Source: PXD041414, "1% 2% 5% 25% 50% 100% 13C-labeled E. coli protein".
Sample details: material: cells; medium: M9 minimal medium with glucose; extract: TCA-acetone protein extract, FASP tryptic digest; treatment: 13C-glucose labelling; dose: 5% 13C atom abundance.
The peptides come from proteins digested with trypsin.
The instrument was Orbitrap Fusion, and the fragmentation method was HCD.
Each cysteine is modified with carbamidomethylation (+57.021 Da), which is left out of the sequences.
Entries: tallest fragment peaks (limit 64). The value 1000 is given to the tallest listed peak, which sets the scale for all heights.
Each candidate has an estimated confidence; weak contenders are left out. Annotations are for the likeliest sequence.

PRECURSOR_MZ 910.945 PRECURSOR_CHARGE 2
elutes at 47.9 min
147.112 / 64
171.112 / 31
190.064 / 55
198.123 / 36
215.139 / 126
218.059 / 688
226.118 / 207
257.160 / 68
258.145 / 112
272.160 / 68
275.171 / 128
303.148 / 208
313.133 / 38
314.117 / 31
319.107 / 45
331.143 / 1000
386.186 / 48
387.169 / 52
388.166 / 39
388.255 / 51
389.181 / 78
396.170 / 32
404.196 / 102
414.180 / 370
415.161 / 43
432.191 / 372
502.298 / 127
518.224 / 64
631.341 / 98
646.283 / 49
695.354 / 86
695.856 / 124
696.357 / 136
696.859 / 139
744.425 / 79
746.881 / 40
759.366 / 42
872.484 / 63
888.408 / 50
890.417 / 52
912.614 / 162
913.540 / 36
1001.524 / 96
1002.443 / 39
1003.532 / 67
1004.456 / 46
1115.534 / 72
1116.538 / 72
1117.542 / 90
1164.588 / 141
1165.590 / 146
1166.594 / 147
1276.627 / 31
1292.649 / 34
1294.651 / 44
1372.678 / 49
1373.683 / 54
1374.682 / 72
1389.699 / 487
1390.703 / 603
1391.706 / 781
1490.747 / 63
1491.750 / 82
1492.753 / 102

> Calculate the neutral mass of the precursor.
The m/z less the proton mass (1.00728), all multiplied by 2, is 1819.875 Da.

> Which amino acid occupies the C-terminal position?
The residue is lysine (K).

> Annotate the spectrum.
147.112 y1 | 275.171 y2 | 388.255 y3 | 502.298 y4 | 631.341 y5 | 744.425 y6 | 872.484 y7 | 1001.524 y8 | 1164.588 y9 | 1292.649 y10 | 1389.699 y11 | 695.354 y11++ | 1490.747 y12 | 218.059 b2 | 331.143 b3 | 432.191 b4 | 257.160 y2-H2O | 258.145 y2-NH3 | 1372.678 y11-NH3 | 313.133 b3-H2O | 414.180 b4-H2O | 190.064 a2 | 303.148 a3 | 404.196 a4 | 171.112 internal-GL | 198.123 internal-PQ-CO | 215.139 internal-LT | 226.118 internal-PQ | 272.160 internal-GLT | 389.181 internal-PQY | 518.224 internal-PQYE | 646.283 internal-PQYEQ | 759.366 internal-PQYEQL | 695.856 y11++ isotope | 696.357 y11++ 2nd isotope | 696.859 y11++ 3rd isotope | 1165.590 y9 isotope | 1166.594 y9 2nd isotope | 1373.683 y11-NH3 isotope | 1374.682 y11-NH3 2nd isotope | 1390.703 y11 isotope | 1391.706 y11 2nd isotope | 1491.750 y12 isotope | 1492.753 y12 2nd isotope

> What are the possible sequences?
CGLTPQYEQLENIQK (99%)